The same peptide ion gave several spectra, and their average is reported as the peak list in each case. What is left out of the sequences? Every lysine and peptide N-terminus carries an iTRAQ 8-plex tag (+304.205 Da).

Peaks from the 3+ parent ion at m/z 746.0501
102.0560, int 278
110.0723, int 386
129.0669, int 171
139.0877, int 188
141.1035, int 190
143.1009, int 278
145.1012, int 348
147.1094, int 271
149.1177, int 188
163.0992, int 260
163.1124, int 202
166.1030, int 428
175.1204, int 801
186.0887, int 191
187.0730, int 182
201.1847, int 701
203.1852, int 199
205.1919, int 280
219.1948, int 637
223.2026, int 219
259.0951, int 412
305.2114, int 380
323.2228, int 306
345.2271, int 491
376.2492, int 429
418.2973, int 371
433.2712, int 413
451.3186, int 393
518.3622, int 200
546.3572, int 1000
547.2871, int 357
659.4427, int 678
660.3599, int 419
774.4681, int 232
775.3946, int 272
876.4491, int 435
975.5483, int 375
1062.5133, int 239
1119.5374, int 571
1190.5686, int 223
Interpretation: AGLIN(+0.98)SGGAAGGETDLSDAVR
Confidence: 0.99
Modifications: deamidation on N5; Formula: C85[13C]7H154N27[15N]O36; Intensity explained: 57%; Organism: Escherichia coli; Order not shown by the fragments: S6-G8, G12-E13, S17-D18, A19-V20
Fragment ions: 546.3572 (b3+), 175.1204 (y1+), 659.4427 (b4+), 1119.5374 (y11+), 345.2271 (y3+), 876.4491 (y8+), 376.2492 (b1+), 660.3599 (y6+), 433.2712 (b2+), 305.2114 (intact tag), 975.5483 (b8+), 547.2871 (y5+), 102.0560 (Imm-E), 775.3946 (y7+), 1062.5133 (y10+), 774.4681 (b5+), 1190.5686 (y12+), 518.3622 (a3+), 186.0887 (internal GGA), 187.0730 (internal GE), 129.0669 (internal GA)

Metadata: The sample originates from Escherichia coli. For these spectra the fragmentation method was HCD.